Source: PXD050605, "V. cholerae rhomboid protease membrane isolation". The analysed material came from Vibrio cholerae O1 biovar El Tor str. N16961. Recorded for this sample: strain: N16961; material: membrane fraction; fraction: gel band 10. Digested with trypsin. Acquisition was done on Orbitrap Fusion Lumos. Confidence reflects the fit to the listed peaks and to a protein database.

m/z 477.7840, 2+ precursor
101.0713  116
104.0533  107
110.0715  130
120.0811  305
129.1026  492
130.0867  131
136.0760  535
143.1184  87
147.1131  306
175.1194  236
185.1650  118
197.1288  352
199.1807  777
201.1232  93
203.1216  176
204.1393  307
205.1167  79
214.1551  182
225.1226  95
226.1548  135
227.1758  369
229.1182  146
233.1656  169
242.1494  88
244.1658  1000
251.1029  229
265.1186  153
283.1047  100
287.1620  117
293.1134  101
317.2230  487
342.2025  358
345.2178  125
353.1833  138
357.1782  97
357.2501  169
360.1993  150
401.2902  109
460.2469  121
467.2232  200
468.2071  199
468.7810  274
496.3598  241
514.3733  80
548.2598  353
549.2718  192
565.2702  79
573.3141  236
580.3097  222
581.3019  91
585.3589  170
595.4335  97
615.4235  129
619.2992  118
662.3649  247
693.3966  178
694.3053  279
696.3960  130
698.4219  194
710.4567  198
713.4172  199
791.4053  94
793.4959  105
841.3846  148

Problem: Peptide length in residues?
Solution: It has 8 residues.

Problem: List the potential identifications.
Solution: QLQDILPK
Assignment confidence: 0.99

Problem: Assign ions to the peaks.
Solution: {"101.0713": "a1", "129.1026": "y1-H2O", "130.0867": "y1-NH3", "147.1131": "y1", "214.1551": "a2", "225.1226": "b2-NH3", "226.1548": "y2-H2O", "242.1494": "b2", "244.1658": "y2", "342.2025": "int DIL", "353.1833": "b3-NH3", "357.1782": "int LQD", "357.2501": "y3", "467.2232": "b4-H2O", "468.2071": "b4-NH3", "468.7810": "parent-H2O++", "580.3097": "b5-H2O", "585.3589": "y5", "693.3966": "b6-H2O", "696.3960": "y6-NH3", "713.4172": "y6"}

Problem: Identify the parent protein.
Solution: DUF721 domain-containing protein (VC_2395, Q9KPH3), residues 34 to 41.

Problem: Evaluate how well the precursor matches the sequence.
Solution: Expected m/z 477.7846; deviation -1.2 ppm.